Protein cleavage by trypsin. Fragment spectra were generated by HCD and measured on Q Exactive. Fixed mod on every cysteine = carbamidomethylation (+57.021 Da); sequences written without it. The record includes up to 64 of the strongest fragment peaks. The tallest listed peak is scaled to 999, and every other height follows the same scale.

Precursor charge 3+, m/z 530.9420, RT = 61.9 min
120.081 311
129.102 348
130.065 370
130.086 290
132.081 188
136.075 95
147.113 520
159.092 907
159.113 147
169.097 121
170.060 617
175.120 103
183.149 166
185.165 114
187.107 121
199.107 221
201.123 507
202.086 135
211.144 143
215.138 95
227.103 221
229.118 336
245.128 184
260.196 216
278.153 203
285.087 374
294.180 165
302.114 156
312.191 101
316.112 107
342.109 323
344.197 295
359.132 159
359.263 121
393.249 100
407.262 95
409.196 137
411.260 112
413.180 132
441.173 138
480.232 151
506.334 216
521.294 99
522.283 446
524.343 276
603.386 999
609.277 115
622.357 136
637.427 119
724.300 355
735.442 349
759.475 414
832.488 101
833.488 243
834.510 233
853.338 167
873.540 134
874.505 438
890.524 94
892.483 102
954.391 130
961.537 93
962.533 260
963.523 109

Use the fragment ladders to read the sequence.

For precursor m/z 530.9420 and charge 3+: neutral mass 1589.804 Da.

From the C-terminus, the y series, with water plus one proton (19.018) as its origin:
y1 147.113: +128.095 = K
y2 278.153: +131.040 = M
y3 409.196: +131.043 = M
y4 480.232: +71.036 = A
y5 609.277: +129.045 = E
y6 724.300: +115.023 = D
y7 853.338: +129.038 = E
y8 954.391: +101.053 = T
MH+ exceeds the last y ion by 636.42, corresponding to a gap, left open

In the b series, reading runs from the N-terminus and begins at a proton (1.007):
b2 211.144: +210.137 = tentatively L/I + P, order unknown
b? 524.343: +313.199 = a gap, left open
b? 637.427: +113.084 = L/I

From these steps alone: [210.137][313.199]LTEDEAMMK. Each L may be isoleucine.

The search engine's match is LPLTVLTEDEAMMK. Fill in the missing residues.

210.137 = LP (calculated 210.137)
313.199 = LTV (calculated 313.200)
Peptide mass: 1589.804 Da (calculated).

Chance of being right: 98%
Peak annotations: y(1)-H2O at 129.102; y(1)-NH3 at 130.086; y(1) at 147.113; a(2) at 183.149; b(2) at 211.144; y(2) at 278.153; int. PLT-H2O at 294.180; int. PLT at 312.191; int. DEA at 316.112; b(4)-H2O at 407.262; y(3) at 409.196; int. PLTV at 411.260; y(4) at 480.232; b(5)-H2O at 506.334; b(5) at 524.343; y(5) at 609.277; b(6) at 637.427; y(6) at 724.300; y(7) at 853.338; y(8) at 954.391
Probable second peptide in the scan: WDGVPFVLK, charge 2, m/z 530.80; its peaks: y(2) at 260.196; b(2) at 302.114; b(3) at 359.132; y(3) at 359.263; y(5) at 603.386; y(7) at 759.475; y(8) at 874.505